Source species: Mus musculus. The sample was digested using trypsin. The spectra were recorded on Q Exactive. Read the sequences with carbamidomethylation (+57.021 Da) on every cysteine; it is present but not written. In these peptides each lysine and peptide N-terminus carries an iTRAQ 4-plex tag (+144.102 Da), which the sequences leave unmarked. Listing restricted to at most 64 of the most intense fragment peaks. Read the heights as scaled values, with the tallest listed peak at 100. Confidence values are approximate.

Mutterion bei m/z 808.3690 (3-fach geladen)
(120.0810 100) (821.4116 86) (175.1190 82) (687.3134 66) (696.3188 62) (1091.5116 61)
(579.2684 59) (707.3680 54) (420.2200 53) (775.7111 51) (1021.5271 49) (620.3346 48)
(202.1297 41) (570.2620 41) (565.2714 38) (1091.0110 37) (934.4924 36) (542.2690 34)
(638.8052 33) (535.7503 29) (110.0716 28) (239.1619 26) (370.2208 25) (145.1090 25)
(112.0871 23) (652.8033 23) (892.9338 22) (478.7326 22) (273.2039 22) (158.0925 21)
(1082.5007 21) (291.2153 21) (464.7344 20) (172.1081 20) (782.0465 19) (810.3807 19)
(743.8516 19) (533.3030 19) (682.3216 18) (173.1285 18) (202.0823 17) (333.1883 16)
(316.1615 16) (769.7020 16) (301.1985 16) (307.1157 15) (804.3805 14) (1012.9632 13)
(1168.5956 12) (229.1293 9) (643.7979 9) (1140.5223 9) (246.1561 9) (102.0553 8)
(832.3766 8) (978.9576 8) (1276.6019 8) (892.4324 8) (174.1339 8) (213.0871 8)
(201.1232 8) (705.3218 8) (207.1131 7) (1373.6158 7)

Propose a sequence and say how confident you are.
GVS[Phospho]GDREENSFSLNSSISSAR
Est. probability: 99%

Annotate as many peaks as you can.
102.0553 -> imm E, 112.0871 -> imm R-NH3, 120.0810 -> imm F, 145.1090 -> tag ion, 158.0925 -> y1-NH3, 173.1285 -> int SL-CO, 174.1339 -> a1, 175.1190 -> y1, 201.1232 -> int SL, 202.0823 -> int NS, 202.1297 -> b1, 229.1293 -> y2-NH3, 246.1561 -> y2, 273.2039 -> a2, 301.1985 -> b2, 316.1615 -> y3-NH3, 333.1883 -> y3, 370.2208 -> b3-H3PO4, 420.2200 -> y4, 478.7326 -> b8-H3PO4²⁺, 533.3030 -> y5, 535.7503 -> b9-H3PO4²⁺, 542.2690 -> b5-H3PO4, 579.2684 -> b10-H3PO4²⁺, 620.3346 -> y6, 652.8033 -> b11-H3PO4²⁺, 696.3188 -> b12-H3PO4²⁺, 707.3680 -> y7, 775.7111 -> parent-H3PO4³⁺, 804.3805 -> y8-NH3, 821.4116 -> y8, 892.4324 -> y16²⁺, 934.4924 -> y9, 1012.9632 -> y19-H3PO4²⁺, 1021.5271 -> y10, 1168.5956 -> y11

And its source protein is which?
Microtubule-associated protein 2 (Map2, P20357), residues 1558 to 1578.

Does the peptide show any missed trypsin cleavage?
1, C-terminal to R6.

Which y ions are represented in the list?
y1, y2, y3, y4, y5, y6, y7, y8, y9, y10, y11 and y16.